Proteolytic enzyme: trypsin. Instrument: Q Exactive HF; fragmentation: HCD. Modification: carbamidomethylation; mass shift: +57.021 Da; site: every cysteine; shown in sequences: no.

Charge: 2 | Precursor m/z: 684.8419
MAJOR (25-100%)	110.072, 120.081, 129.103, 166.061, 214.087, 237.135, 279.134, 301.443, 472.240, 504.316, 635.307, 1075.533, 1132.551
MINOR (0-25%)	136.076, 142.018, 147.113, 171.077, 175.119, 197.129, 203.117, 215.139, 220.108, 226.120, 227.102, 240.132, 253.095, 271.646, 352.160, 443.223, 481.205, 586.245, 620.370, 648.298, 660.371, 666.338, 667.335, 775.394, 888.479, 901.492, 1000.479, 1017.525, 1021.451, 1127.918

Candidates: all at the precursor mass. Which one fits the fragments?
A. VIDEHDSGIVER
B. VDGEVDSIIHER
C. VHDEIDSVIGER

VHDEIDSVIGER (C).

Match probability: 99%
Marked peaks: imm(H) (110.07); y1 (175.12); b2 (237.14); internal-HD (253.10); b3 (352.16); b4 (481.21); y11++ (635.31); y6 (660.37); y7 (775.39); y8 (888.48); y9 (1017.53); y10 (1132.55)